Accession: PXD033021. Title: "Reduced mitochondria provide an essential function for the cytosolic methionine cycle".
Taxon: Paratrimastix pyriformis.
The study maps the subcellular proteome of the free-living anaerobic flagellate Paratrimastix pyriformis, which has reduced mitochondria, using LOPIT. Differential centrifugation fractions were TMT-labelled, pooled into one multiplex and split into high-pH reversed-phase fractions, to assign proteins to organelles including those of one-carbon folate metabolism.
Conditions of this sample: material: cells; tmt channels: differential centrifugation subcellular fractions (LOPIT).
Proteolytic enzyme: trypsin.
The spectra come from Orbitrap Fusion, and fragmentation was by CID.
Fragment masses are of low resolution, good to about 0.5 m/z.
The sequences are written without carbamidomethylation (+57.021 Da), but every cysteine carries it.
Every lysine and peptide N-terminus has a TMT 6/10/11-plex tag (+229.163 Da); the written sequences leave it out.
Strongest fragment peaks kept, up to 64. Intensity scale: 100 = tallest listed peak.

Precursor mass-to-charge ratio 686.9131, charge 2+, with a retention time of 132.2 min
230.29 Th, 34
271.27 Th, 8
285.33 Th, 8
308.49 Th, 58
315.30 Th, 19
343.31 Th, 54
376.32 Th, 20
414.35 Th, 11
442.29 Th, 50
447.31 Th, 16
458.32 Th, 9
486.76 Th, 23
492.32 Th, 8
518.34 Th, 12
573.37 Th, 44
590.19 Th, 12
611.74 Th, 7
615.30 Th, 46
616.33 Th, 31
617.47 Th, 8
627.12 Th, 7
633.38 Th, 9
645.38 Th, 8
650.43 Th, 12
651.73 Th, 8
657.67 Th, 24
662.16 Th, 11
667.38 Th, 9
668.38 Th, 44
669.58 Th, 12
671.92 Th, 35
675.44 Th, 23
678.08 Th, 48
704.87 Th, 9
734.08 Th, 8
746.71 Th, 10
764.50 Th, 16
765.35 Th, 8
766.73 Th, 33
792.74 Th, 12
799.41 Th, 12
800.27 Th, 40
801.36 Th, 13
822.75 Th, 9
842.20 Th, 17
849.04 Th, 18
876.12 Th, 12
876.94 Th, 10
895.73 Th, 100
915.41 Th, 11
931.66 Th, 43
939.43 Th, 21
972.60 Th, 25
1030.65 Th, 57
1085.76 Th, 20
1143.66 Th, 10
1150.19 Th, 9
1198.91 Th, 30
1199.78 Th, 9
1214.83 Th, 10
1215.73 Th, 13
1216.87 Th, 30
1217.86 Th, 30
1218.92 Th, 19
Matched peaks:
- y4, 458.32
- y7, 800.27
- y8, 931.66
- y9, 1030.65
- b1, 343.31
- b2, 442.29
- b3, 573.37
- b6, 915.41
- b7, 972.60
- b8, 1085.76
- b9, 1198.91
- y2-NH3, 271.27
- a1, 315.30
- a2, 414.35
- prec-H2O++, 678.08
- y7 M+1, 801.36
- b9 M+1, 1199.78
ID: LVMDLNGIIR
Probability correct: 0.99
Explained intensity: 35% | Backbone bonds with an ion: 7 of 9 | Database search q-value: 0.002 | Source protein: 97 kDa heat shock protein (PAPYR_1497, A0ABQ8UTH8) | Species: Paratrimastix pyriformis | Neutral mass: 1371.812 Da | Residues whose order the peaks leave open: D4-N6